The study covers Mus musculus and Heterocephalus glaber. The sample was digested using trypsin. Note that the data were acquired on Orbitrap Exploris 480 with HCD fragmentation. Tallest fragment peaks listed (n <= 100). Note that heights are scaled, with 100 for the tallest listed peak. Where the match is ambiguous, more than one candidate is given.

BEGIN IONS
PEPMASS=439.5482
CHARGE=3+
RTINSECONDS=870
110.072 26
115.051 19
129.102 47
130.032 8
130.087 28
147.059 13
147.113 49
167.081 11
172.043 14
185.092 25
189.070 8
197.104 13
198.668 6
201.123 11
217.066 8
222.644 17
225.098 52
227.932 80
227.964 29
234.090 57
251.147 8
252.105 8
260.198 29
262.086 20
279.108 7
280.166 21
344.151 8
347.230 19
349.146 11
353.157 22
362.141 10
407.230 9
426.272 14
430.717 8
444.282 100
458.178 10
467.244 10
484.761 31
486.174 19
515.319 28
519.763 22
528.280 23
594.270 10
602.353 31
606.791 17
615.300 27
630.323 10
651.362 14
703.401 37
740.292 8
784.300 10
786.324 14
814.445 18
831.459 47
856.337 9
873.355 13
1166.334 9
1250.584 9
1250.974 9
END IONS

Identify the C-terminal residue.
Lysine, symbol K.

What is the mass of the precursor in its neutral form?
Subtract 1.00728 from the m/z and multiply the result by 3: 1315.623 Da.

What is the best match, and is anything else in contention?
SC[+71.0371]SHQTSAPSLK - highly likely, 90%

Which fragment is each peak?
y1 = 147.113; y2 = 260.198; y3 = 347.230; y4 = 444.282; y4++ = 222.644; y5 = 515.319; y6 = 602.353; y7 = 703.401; y8 = 831.459; y9++ = 484.761; y10++ = 528.280; y11++ = 615.300; b2 = 262.086; b4 = 486.174; b8 = 873.355; y1-H2O = 129.102; y1-NH3 = 130.087; y4-H2O = 426.272; y8-H2O++ = 407.230; y10-NH3++ = 519.763; y11-NH3++ = 606.791; b7-H2O = 784.300; a2 = 234.090; int PS-H2O = 167.081; int PS = 185.092; int SH-CO = 197.104; int SL = 201.123; int SH = 225.098; int SHQ = 353.157; immonium H = 110.072

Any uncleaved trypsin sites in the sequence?
The peptide contains none.